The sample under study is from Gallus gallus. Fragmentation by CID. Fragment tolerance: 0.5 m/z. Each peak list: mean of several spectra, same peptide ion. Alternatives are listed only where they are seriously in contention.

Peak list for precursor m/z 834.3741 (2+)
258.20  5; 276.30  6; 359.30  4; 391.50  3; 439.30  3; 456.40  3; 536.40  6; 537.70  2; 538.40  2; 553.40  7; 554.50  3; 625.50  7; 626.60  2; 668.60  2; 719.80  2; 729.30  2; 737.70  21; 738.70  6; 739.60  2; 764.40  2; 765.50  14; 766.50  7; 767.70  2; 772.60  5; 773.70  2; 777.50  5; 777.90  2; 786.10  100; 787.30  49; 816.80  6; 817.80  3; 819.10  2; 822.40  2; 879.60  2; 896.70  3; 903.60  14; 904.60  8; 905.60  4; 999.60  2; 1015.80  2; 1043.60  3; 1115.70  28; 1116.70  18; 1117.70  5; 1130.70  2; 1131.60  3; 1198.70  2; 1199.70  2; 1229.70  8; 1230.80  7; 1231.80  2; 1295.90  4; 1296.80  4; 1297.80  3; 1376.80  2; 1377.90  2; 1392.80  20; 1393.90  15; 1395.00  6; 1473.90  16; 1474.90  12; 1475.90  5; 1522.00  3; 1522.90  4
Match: PPPFNPDMFSFDEK
Reliability: 99%
Calculated mass: 1666.7337 Da; Explained intensity: 70%; Order not fixed by the main ion series: P6-D7, E13-K14
What each peak is:
786.10 y_13^2+
1115.70 y_9
737.70 y_12^2+
1392.80 b_12
1116.70 y_9 iso1
1473.90 y_12
1393.90 b_12 iso1
765.50 b_7
903.60 y_7
1474.90 y_12 iso1
904.60 y_7 iso1
1229.70 y_10
625.50 y_5
553.40 b_5
1230.80 y_10 iso1
766.50 b_7 iso1
276.30 y_2
536.40 b_5-NH3
772.60 y_6
439.30 b_4
554.50 b_5 iso1
391.50 y_3
896.70 b_8
1043.60 b_9
626.60 y_5 iso1
538.40 y_4
1377.90 y_11 iso1
1376.80 y_11
879.60 b_8-NH3
1130.70 b_10
773.70 y_6 iso1